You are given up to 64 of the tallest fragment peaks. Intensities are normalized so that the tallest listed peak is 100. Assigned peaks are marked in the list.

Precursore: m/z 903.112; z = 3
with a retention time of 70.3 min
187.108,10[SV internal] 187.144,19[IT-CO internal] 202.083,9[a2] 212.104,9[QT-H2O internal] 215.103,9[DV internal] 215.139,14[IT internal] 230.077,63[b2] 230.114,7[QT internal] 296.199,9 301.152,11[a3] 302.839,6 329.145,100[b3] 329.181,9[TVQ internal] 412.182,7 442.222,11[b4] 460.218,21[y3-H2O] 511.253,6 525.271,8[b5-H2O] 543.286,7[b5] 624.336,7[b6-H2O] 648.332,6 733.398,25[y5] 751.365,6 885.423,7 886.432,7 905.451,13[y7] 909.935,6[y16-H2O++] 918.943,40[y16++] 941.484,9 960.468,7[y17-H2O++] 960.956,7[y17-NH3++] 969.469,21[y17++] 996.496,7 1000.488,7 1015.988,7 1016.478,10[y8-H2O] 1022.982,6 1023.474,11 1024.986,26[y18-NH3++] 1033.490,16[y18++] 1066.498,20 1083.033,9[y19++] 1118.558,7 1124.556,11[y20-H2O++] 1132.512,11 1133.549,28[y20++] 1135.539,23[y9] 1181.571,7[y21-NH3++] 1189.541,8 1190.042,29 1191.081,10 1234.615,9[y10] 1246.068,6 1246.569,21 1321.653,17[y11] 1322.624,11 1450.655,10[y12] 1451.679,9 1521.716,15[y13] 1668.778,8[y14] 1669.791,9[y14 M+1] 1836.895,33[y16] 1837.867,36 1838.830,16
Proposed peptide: NDVITVQTPAFAESVTEGDVRW[+15.9949]EK
ID confidence: 0.70

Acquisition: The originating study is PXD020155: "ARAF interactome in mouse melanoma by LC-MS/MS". Sample: Mus musculus. For digestion, trypsin was used. Fragmentation was carried out by HCD, with Q Exactive HF-X as the instrument.